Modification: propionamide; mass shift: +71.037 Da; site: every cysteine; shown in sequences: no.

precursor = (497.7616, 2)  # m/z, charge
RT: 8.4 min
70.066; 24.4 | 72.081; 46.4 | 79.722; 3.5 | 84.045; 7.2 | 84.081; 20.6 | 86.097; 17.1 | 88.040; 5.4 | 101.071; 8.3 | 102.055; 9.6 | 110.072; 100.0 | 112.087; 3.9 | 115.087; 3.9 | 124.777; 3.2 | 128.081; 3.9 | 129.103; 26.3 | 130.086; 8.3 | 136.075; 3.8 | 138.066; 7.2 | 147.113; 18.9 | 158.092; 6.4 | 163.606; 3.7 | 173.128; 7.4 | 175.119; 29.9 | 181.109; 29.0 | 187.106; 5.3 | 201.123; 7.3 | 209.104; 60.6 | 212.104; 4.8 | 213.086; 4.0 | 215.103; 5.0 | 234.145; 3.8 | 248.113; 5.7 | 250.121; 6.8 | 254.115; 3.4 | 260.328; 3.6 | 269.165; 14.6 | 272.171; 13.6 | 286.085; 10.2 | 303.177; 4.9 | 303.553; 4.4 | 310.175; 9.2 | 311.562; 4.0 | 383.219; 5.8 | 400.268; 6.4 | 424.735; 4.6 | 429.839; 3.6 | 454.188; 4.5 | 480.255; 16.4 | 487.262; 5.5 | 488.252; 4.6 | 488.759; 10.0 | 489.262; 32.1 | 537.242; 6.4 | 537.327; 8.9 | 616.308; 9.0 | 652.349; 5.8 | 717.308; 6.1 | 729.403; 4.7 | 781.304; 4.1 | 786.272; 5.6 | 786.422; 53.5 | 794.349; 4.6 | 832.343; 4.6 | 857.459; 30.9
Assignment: HAGLQNAQR (0.99)
Modifications: none; Theoretical neutral mass: 993.5104 Da; Share of listed intensity explained: 50%; Species: Bos taurus; Neutral mass: 993.509 Da
Ion assignments: imm Q-NH3 = 84.045, imm L/I = 86.097, imm Q = 101.071, imm H = 110.072, imm R-NH3 = 112.087, y1-NH3+ = 158.092, y1+ = 175.119, a2+ = 181.109, b2+ = 209.104, b3-H2O+ = 248.113, y2+ = 303.177, parent-H2O++ = 488.759, b5-H2O+ = 489.262, y6+ = 729.403, y7+ = 786.422, y8+ = 857.459

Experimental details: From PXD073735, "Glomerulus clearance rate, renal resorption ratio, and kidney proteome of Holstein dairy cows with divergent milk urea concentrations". The origin of the sample is Bos taurus. The sample: strain: German Holstein; material: kidney cortex and medulla; medium: total mixed ration, 15% crude protein. Digestion was done with trypsin. Instrument: Q Exactive HF.